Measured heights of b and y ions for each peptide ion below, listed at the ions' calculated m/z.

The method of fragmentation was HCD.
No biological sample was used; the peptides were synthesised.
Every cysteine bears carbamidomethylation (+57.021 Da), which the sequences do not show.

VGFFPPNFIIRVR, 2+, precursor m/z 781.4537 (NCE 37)
157.097|10.0 b2
175.119|34.0 y1
274.187|8.0 y2
304.166|55.0 b3
430.288|3.0 y3
507.814|30.0 y8²⁺
543.373|6.0 y4
556.340|100.0 y9²⁺
629.875|18.0 y10²⁺
656.457|4.0 y5
703.409|5.0 y11²⁺
731.919|8.0 y12²⁺
803.525|6.0 y6
917.568|4.0 y7
1014.621|31.0 y8
1111.673|50.0 y9

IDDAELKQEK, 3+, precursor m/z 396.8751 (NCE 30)
147.113|27.0 y1
229.118|10.0 b2
276.155|11.0 y2
323.200|11.0 y5²⁺
344.145|3.0 b3
387.721|8.0 y6²⁺
404.214|29.0 y3
415.182|1.0 b4
423.240|67.0 y7²⁺
480.753|46.0 y8²⁺
532.309|52.0 y4
538.267|100.0 y9²⁺
544.225|7.0 b5
645.393|69.0 y5
774.436|45.0 y6
845.473|24.0 y7

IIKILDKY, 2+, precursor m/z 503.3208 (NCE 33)
182.081|39.0 y1
227.175|24.0 b2
310.176|24.0 y2
355.270|17.0 b3
390.237|40.0 y6²⁺
412.784|2.0 b7²⁺
425.203|24.0 y3
446.779|17.0 y7²⁺
468.354|18.0 b4
538.287|36.0 y4
581.438|4.0 b5
651.371|41.0 y5
696.465|5.0 b6
779.466|100.0 y6
824.560|2.0 b7
892.550|21.0 y7

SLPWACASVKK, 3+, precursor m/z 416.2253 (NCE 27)
147.113|11.0 y1
201.123|21.0 b2
275.208|7.0 y2
346.692|2.0 y6²⁺
374.276|3.0 y3
382.210|7.0 y7²⁺
461.308|6.0 y4
475.250|15.0 y8²⁺
523.776|100.0 y9²⁺
532.345|5.0 y5
692.376|10.0 y6
763.413|38.0 y7
949.492|17.0 y8

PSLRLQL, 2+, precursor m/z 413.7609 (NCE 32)
132.102|32.0 y1
185.092|4.0 b2
260.160|4.0 y2
284.184|4.0 b5²⁺
298.176|1.0 b3
348.214|3.0 b6²⁺
454.277|100.0 b4
529.346|4.0 y4
567.361|83.0 b5
642.430|14.0 y5
695.420|31.0 b6
729.462|58.0 y6